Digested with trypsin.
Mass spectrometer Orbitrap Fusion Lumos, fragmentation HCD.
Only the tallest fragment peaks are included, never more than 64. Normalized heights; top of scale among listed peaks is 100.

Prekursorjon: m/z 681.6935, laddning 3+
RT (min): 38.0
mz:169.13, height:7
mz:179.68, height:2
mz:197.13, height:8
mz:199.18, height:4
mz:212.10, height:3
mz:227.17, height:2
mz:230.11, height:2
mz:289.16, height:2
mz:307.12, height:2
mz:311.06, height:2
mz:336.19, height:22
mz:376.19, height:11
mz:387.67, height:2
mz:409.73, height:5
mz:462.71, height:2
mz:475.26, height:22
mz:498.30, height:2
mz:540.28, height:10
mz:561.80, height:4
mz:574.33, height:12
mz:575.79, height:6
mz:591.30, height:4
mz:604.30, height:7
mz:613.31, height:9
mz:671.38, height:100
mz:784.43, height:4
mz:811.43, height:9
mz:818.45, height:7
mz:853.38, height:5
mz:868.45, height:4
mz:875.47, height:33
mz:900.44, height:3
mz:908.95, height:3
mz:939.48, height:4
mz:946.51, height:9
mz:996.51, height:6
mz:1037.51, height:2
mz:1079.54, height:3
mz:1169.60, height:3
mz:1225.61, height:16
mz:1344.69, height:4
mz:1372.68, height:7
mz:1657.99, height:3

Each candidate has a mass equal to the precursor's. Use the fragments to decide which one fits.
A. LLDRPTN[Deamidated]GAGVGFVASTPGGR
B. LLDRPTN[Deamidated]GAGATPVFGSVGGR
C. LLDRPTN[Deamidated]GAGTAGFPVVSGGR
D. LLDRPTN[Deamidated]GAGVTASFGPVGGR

The answer is C. Compare the matched b and y ions: 8 for A, 10 for B, 20 for C and 8 for D.

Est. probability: 95%
Labelled peaks: 169.13 = PV-CO internal; 197.13 = PV internal; 199.18 = a2+; 212.10 = AGT-H2O internal; 227.17 = b2+; 230.11 = AGT internal; 289.16 = y3+; 336.19 = y7++; 376.19 = y4+; 409.73 = y8++; 475.26 = y5+; 498.30 = b4+; 540.28 = b11-H2O++; 574.33 = y6+; 575.79 = b12-H2O++; 604.30 = b13-H2O++; 613.31 = b13++; 671.38 = y7+; 811.43 = b7+; 818.45 = y8+; 868.45 = b8+; 875.47 = y9+; 908.95 = y19++; 939.48 = b9+; 946.51 = y10+; 996.51 = b10+; 1079.54 = b11-H2O+; 1225.61 = b13+; 1344.69 = a14+; 1372.68 = b14+